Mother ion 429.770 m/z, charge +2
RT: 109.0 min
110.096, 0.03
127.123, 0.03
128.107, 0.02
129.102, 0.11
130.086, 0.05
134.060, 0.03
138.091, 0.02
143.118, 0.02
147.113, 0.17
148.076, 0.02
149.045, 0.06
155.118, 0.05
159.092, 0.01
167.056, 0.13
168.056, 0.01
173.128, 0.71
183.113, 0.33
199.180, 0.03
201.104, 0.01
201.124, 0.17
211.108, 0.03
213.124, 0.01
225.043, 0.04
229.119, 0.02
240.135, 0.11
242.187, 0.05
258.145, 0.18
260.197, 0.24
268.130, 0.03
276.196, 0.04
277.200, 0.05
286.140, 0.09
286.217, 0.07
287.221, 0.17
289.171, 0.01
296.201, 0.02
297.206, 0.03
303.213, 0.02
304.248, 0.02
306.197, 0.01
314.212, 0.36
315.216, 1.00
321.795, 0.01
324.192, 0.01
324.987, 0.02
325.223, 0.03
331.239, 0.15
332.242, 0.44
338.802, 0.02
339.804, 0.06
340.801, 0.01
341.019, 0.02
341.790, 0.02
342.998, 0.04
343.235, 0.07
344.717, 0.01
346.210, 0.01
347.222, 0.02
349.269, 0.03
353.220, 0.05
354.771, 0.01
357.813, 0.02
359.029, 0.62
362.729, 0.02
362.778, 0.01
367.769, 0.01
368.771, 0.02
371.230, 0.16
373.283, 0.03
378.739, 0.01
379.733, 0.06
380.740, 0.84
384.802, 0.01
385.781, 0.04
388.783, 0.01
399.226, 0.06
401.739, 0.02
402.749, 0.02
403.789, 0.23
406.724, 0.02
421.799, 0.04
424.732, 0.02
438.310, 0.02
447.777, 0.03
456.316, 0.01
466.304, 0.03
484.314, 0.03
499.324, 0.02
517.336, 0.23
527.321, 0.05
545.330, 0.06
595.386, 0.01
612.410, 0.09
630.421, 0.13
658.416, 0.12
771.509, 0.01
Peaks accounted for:
m/z 147.113: y1 +K
m/z 260.197: y2 +L
m/z 373.283: y3 +L
m/z 517.336: y5 +SG
m/z 630.421: y6 +L
m/z 229.119: b2 +[Formyl]-SL
m/z 129.102: y1-H2O
m/z 130.086: y1-NH3
m/z 242.187: y2-H2O
m/z 499.324: y5-H2O
m/z 612.410: y6-H2O
m/z 211.108: b2-H2O
m/z 324.192: b3-H2O
m/z 201.124: a2
m/z 314.212: a3
Best match: [Formyl]-SLLSGLLK
Assignment confidence: probable
Chemical formula: C39H71N9O12; Protein: RAC-alpha serine/threonine-protein kinase (AKT1, P31749); Species: Homo sapiens; Measured neutral mass: 857.525 Da; Order not shown by the fragments: S1-L2, S4-G5

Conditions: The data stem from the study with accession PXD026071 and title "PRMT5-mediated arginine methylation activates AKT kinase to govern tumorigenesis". The biological material was derived from Homo sapiens. HA-AKT1 immunoprecipitated from transfected HEK293T cells, SDS-PAGE band excised, trypsin digested; EASY nLC 1200, C18 50 cm column, 180 min gradient; Orbitrap Fusion Lumos DDA with HCD; MaxQuant search. The proteins underwent trypsin digestion. For these measurements the instrument was Orbitrap Fusion Lumos and fragmentation was done by HCD.